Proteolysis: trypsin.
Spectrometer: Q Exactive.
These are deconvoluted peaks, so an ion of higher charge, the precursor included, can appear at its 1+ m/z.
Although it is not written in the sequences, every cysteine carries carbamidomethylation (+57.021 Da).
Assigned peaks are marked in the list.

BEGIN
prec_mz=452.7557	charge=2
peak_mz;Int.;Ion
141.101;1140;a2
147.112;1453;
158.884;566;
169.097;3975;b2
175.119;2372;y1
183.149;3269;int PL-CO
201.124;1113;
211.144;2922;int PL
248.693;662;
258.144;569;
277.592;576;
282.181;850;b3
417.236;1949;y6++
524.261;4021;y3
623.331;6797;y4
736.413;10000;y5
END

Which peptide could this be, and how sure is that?
* APLVWYR, 99%

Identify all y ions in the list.
y1, y3, y4, y5 and y6.